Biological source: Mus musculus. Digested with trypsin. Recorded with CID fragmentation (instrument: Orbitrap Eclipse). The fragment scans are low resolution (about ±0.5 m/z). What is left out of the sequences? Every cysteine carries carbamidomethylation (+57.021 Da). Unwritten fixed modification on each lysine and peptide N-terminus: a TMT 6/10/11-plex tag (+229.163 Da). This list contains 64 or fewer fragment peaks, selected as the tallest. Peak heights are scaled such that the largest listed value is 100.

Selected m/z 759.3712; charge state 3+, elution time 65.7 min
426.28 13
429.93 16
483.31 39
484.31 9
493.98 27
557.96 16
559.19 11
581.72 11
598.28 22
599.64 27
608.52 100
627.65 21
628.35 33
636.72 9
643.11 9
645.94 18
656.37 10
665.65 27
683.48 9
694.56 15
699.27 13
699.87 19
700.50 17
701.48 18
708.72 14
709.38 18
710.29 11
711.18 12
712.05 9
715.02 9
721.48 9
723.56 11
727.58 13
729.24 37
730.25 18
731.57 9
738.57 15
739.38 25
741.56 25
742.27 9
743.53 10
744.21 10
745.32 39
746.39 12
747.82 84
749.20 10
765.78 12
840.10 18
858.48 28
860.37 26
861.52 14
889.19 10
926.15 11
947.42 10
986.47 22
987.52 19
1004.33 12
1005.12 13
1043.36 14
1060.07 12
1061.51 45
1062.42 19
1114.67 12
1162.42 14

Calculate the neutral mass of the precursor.
Applying (m/z − 1.00728) × 3 yields 2275.092 Da.

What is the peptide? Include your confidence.
TPMSVLQQTGGSMMDGPGPR
Match confidence: 0.99

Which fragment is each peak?
426.28  y4
483.31  y5
598.28  y6
729.24  y7
860.37  y8
947.42  y9
1004.33  y10
1061.51  y11
1162.42  y12
581.72  y12++
645.94  y13++
745.32  b5
858.48  b6
986.47  b7
1114.67  b8
608.52  b9++
665.65  b11++
840.10  b14++
926.15  b16++
484.31  y5 iso1
730.25  y7 iso1
746.39  b5 iso1
861.52  y8 iso1
1062.42  y11 iso1

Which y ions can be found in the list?
y4, y5, y6, y7, y8, y9, y10, y11, y12 and y13.

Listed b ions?
b5, b6, b7, b8, b9, b11, b14 and b16.